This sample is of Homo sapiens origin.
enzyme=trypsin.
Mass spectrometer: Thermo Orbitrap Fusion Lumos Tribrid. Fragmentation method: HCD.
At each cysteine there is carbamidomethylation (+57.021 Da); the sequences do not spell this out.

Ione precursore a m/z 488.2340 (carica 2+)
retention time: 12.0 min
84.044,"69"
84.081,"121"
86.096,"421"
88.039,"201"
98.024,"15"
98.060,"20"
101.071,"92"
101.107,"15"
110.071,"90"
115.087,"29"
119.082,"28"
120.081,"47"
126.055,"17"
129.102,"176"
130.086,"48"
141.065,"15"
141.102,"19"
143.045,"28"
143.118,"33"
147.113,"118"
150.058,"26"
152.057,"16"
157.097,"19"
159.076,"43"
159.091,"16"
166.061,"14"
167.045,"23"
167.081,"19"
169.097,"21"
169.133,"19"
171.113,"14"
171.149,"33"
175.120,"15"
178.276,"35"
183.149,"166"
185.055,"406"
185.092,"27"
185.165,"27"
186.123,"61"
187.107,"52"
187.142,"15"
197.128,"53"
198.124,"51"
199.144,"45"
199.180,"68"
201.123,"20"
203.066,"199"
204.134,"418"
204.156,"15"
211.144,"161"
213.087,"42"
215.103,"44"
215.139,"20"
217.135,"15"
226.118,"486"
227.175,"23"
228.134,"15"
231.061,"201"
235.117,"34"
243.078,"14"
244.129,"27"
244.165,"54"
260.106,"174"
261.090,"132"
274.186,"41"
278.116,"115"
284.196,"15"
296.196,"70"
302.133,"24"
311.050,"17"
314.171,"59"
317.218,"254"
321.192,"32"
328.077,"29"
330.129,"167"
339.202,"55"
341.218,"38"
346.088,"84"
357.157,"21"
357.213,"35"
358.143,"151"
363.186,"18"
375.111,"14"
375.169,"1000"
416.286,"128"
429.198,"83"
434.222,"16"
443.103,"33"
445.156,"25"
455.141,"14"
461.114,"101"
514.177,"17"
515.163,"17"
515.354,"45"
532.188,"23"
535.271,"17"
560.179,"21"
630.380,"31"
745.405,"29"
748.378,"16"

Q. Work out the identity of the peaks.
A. 147.11 is y1+, 204.13 is y2+, 317.22 is y3+, 416.29 is y4+, 515.35 is y5+, 630.38 is y6+, 745.41 is y7+, 231.06 is b2+, 346.09 is b3+, 461.11 is b4+, 560.18 is b5+, 129.10 is y1-H2O+, 130.09 is y1-NH3+, 186.12 is y2-H2O+, 187.11 is y2-NH3+, 328.08 is b3-H2O+, 443.10 is b4-H2O+, 88.04 is a1+, 203.07 is a2+, 532.19 is a5+, 314.17 is internal DVV, 330.13 is internal DDV, 429.20 is internal DDVV, 445.16 is internal DDDV, 84.08 is imm K-NH3, 86.10 is imm L/I, 101.11 is imm K

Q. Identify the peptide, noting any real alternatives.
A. DDDDVVIGK [high]

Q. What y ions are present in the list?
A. y1, y2, y3, y4, y5, y6 and y7.

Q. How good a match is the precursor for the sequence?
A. By calculation the m/z is 488.2351, which means an error of -2.3 ppm.